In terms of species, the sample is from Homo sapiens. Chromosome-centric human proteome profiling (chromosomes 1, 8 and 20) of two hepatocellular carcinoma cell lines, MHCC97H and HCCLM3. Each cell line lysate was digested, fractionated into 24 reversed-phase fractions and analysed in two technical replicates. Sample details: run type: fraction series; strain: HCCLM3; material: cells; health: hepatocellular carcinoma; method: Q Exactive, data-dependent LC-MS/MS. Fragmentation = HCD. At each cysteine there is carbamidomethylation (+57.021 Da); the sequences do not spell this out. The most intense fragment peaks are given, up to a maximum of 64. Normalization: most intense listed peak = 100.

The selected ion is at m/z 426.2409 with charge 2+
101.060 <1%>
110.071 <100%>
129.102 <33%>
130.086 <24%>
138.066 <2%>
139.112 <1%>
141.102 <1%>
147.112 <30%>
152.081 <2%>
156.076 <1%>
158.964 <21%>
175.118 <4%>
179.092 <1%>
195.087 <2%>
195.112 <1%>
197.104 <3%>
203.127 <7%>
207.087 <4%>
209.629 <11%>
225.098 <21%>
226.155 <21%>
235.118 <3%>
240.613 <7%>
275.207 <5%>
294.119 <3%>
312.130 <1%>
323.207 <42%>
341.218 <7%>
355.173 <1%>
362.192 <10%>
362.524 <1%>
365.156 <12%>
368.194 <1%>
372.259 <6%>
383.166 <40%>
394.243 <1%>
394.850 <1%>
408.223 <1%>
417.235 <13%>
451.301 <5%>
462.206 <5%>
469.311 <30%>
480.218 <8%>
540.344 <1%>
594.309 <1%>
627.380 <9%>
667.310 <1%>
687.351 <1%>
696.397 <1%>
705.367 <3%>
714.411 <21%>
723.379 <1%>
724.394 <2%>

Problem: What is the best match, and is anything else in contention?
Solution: {"HSSAPPKK": "secure, 99%"}

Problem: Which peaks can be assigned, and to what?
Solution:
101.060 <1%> n/a
110.071 <100%> immonium H
129.102 <33%> y1-H2O+
130.086 <24%> y1-NH3+
138.066 <2%> n/a
139.112 <1%> n/a
141.102 <1%> n/a
147.112 <30%> y1+
152.081 <2%> n/a
156.076 <1%> n/a
158.964 <21%> n/a
175.118 <4%> n/a
179.092 <1%> n/a
195.087 <2%> n/a
195.112 <1%> int PP
197.104 <3%> a2+
203.127 <7%> n/a
207.087 <4%> b2-H2O+
209.629 <11%> n/a
225.098 <21%> b2+
226.155 <21%> int PK
235.118 <3%> n/a
240.613 <7%> b5++
275.207 <5%> y2+
294.119 <3%> b3-H2O+
312.130 <1%> b3+
323.207 <42%> int PPK
341.218 <7%> n/a
355.173 <1%> a4+
362.192 <10%> n/a
362.524 <1%> n/a
365.156 <12%> b4-H2O+
368.194 <1%> n/a
372.259 <6%> y3+
383.166 <40%> b4+
394.243 <1%> int APPK
394.850 <1%> n/a
408.223 <1%> n/a
417.235 <13%> p-H2O++
451.301 <5%> y4-H2O+
462.206 <5%> b5-H2O+
469.311 <30%> y4+
480.218 <8%> b5+
540.344 <1%> y5+
594.309 <1%> n/a
627.380 <9%> y6+
667.310 <1%> n/a
687.351 <1%> b7-H2O+
696.397 <1%> y7-H2O+
705.367 <3%> b7+
714.411 <21%> y7+
723.379 <1%> n/a
724.394 <2%> n/a

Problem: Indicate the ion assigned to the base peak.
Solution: m/z 110.071 represents immonium H, namely the immonium ion of histidine.

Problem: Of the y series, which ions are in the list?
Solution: y1, y2, y3, y4, y5, y6 and y7.

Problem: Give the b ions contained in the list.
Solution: b2, b3, b4, b5 and b7.